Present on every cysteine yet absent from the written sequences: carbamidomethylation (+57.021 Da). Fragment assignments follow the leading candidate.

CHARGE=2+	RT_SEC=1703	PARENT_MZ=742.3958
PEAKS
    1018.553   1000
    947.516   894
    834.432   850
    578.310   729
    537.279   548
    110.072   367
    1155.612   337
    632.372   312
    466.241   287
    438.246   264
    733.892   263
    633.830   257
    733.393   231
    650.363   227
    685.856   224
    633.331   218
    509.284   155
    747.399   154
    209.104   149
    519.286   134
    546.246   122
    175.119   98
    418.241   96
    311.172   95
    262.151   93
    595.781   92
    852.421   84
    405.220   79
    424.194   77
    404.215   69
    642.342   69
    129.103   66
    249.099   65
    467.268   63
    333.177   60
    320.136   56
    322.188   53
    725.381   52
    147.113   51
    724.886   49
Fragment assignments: 175.119 is y1+, 262.151 is y2+, 418.241 is y4+, 519.286 is y5+, 632.372 is y6+, 747.399 is y7+, 834.432 is y8+, 947.516 is y9+, 1018.553 is y10+, 1155.612 is y11+, 578.310 is y11++, 642.342 is y12++, 685.856 is y13++, 466.241 is b4+, 537.279 is b5+, 650.363 is b6+, 852.421 is b8+, 633.830 is y12-NH3++, 311.172 is b3-H2O+, 633.331 is b6-NH3+, 438.246 is a4+, 509.284 is a5+, 733.393 is prec-H2O++, 209.104 is int(HA), 322.188 is int(HAI), 424.194 is int(SQHA), 110.072 is H immonium, 733.892 is prec-H2O++ iso1
ID: LSQHAISDLTGVSR
Estimated probability: 0.99
Modified residues: none
Calculated monoisotopic mass: 1482.7791 Da
Error: -1.4 ppm
Bond coverage: 12 of 13
Protein match: AAA family ATPase (GPY51_10410, A0A6L9JKD2)
Species: Photorhabdus laumondii
Neutral mass: 1482.777 Da

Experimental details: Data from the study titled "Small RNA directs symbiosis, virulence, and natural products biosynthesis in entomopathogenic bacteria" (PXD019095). The biological source of the sample is Photorhabdus laumondii. Protease used: trypsin. The spectra were recorded on Q Exactive.